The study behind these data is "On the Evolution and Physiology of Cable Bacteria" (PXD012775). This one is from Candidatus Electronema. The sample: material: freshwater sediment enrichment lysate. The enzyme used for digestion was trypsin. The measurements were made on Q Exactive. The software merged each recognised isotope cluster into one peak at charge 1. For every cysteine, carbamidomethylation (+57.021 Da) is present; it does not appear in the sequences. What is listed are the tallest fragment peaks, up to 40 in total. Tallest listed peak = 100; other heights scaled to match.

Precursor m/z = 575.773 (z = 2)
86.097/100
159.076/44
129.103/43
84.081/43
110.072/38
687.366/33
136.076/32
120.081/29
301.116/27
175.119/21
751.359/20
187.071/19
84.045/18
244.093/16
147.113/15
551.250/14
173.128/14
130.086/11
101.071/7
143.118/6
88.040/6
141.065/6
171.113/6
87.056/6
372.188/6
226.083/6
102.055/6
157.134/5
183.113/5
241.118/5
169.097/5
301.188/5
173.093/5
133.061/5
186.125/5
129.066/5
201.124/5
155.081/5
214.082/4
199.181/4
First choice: DAGGVSLADM[+15.9949]AK
How sure: high
Close rivals: n/a
Observed mass: 1149.531 Da
Annotation: [(86.10, "Imm-L/I"), (159.08, "a2"), (129.10, "y1-H2O"), (84.08, "Imm-K-NH3"), (687.37, "y7-CH4SO"), (301.12, "b4"), (751.36, "y7"), (187.07, "b2"), (244.09, "b3"), (147.11, "y1"), (551.25, "y5"), (130.09, "y1-NH3"), (101.07, "internal-AG-CO"), (88.04, "a1"), (226.08, "b3-H2O"), (301.19, "y3-CH4SO"), (129.07, "internal-AG"), (201.12, "y2-NH3")]